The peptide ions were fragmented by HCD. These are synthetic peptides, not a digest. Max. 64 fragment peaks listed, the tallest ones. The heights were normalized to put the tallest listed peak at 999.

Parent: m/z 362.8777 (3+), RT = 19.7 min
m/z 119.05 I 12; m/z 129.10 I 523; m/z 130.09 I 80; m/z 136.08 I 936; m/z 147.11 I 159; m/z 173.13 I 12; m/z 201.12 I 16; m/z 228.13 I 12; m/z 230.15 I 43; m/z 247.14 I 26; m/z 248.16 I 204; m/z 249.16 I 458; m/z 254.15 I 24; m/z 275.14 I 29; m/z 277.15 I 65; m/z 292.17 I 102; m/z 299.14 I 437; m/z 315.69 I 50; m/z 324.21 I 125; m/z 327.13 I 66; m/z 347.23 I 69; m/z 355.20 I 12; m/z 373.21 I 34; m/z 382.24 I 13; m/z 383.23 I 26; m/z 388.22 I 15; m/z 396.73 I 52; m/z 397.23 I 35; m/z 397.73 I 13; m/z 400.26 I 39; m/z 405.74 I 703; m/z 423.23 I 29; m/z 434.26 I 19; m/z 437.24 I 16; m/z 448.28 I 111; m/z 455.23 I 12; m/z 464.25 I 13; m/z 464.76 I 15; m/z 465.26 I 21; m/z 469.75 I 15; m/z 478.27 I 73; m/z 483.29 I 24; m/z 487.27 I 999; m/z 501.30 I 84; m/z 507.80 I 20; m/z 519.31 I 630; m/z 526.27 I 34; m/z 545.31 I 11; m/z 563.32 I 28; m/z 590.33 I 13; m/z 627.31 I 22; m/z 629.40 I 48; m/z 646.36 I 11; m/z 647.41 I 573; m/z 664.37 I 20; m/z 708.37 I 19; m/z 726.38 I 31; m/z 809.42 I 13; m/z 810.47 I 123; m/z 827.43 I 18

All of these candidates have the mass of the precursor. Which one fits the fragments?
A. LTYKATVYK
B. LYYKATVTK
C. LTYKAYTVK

B, namely LYYKATVTK. Ion types: b and y; matched: 2 for A, 11 for B and 3 for C.

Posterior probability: 99%
Annotation:
* 147.11 = y1
* 248.16 = y2
* 347.23 = y3
* 448.28 = y4
* 519.31 = y5
* 647.41 = y6
* 324.21 = y6^2+
* 810.47 = y7
* 405.74 = y7^2+
* 487.27 = y8^2+
* 277.15 = b2
* 129.10 = y1-H2O
* 130.09 = y1-NH3
* 230.15 = y2-H2O
* 501.30 = y5-H2O
* 629.40 = y6-H2O
* 315.69 = y6-NH3^2+
* 396.73 = y7-H2O^2+
* 478.27 = y8-H2O^2+
* 249.16 = a2
* 173.13 = internal TV-CO
* 201.12 = internal TV
* 292.17 = internal YK
* 299.14 = internal YY-CO
* 327.13 = internal YY
* 373.21 = internal ATVT
* 400.26 = internal KATV
* 455.23 = internal YYK
* 464.25 = internal YKAT
* 526.27 = internal YYKA
* 136.08 = Imm-Y